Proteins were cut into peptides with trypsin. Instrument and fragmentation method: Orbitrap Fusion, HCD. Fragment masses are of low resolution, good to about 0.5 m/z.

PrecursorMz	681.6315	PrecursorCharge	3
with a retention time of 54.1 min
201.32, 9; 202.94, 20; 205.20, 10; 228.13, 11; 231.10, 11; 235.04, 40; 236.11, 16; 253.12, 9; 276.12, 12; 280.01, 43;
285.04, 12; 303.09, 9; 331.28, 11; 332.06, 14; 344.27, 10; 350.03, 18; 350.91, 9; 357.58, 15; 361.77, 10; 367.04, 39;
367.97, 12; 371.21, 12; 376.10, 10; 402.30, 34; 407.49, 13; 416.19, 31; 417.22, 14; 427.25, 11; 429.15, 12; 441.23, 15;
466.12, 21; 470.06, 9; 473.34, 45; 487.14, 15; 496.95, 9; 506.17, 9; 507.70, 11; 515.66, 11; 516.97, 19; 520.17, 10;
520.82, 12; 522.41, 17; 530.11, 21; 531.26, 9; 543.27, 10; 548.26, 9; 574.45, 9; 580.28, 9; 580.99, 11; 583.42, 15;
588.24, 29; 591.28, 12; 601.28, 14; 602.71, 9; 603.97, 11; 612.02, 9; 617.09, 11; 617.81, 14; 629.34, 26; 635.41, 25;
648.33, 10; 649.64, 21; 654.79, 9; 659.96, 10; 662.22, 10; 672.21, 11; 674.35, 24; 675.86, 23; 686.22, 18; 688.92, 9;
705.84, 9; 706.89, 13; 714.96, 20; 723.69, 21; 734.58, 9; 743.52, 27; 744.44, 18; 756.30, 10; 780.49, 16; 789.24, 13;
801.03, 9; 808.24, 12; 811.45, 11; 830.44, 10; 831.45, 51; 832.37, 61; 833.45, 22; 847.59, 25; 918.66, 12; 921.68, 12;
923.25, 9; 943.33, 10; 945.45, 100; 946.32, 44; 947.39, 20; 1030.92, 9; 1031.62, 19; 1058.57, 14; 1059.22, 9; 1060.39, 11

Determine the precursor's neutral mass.
Using (m/z − 1.00728) × 3, the mass is 2041.873 Da.

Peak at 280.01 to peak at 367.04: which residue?
Delta = 87.03; match: serine (S) (residue mass 87.03).

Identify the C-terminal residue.
N, asparagine.

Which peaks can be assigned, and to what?
280.01 [y2], 367.04 [y3], 466.12 [y4], 847.59 [y15²⁺], 202.94 [b2], 350.03 [b3], 506.17 [b4], 831.45 [b7], 416.19 [b7²⁺], 945.45 [b8], 473.34 [b8²⁺], 1058.57 [b9], 789.24 [b14²⁺], 367.97 [y3 M+1], 946.32 [b8 M+1]

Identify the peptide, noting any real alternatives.
SDFREPVNIGSDEMVSM[Oxidation]N
Confidence: 99%

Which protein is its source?
GDP-mannose 3,5-epimerase (At5g28840, Q93VR3), residues 261 to 278.